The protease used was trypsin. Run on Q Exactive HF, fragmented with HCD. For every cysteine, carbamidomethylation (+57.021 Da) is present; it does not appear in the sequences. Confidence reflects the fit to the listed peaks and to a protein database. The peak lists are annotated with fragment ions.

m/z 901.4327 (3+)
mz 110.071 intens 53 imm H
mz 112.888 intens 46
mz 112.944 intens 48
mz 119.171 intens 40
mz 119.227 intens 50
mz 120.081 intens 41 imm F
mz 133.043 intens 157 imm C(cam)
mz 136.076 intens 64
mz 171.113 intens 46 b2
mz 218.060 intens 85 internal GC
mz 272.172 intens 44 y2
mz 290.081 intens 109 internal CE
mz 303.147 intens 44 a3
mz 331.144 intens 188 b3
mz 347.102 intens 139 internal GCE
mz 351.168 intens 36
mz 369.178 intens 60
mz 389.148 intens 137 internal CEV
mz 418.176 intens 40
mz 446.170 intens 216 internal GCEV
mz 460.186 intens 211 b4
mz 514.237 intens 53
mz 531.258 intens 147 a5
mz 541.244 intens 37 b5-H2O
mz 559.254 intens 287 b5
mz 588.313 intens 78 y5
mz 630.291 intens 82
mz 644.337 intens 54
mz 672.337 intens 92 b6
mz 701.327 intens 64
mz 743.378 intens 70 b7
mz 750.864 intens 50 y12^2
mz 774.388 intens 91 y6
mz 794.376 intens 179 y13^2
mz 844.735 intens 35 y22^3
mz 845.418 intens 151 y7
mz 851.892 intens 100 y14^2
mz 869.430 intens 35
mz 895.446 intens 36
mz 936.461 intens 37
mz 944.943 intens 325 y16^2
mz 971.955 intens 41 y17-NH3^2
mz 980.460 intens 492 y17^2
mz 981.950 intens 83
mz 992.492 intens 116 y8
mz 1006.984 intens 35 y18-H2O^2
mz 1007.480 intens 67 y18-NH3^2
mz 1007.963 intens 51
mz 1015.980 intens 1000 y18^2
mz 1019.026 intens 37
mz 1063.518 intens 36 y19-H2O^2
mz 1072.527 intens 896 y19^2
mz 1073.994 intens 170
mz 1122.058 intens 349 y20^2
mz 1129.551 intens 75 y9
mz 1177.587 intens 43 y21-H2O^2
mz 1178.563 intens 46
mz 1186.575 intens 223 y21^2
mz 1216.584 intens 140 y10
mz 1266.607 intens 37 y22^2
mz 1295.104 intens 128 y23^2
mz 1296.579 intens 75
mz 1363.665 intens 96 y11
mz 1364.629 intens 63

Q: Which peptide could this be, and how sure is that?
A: IGCEVIAASVDSHFSHFAWTNTPR, probability 99%